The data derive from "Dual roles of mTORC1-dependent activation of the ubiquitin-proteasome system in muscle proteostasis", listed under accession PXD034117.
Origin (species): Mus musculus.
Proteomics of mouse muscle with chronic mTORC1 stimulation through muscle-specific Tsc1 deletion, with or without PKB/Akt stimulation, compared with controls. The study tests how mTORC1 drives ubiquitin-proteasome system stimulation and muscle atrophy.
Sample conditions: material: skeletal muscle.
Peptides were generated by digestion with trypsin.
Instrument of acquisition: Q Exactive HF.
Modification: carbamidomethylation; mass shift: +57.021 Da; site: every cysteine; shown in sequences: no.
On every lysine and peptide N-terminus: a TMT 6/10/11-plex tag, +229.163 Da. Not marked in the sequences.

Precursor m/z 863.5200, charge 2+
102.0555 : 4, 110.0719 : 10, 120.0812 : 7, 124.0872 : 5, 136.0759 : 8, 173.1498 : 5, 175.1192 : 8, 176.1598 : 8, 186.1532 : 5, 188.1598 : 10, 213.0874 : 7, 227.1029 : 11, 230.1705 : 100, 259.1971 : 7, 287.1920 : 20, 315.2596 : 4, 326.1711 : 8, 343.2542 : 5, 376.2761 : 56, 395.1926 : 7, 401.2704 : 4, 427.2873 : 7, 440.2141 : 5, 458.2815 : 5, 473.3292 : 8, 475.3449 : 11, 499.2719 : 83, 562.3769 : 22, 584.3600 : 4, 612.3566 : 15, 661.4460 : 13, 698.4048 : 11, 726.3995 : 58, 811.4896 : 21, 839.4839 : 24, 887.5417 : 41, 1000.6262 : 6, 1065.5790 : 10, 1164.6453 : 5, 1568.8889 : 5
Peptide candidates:
* GPDINLPEVSVK (0.90)
Precursor mass error: +10.2 ppm | Share of listed intensity explained: 83% | Bond coverage: 9 of 11 | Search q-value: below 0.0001 | Protein: AHNAK nucleoprotein (Ahnak, E9Q616) | Organism: Mus musculus | Neutral mass: 1725.025 Da
What each peak is: 102.06 -> immonium E | 213.09 -> PD internal | 227.10 -> PE internal | 230.17 -> tag ion | 259.20 -> a1 | 287.19 -> b1 | 326.17 -> PDI internal | 376.28 -> y1 | 440.21 -> PDIN internal | 475.34 -> y2 | 499.27 -> b3 | 562.38 -> y3 | 584.36 -> a4 | 612.36 -> b4 | 661.45 -> y4 | 698.40 -> a5 | 726.40 -> b5 | 811.49 -> a6 | 839.48 -> b6 | 887.54 -> y6 | 1000.63 -> y7 | 1065.58 -> b8 | 1164.65 -> b9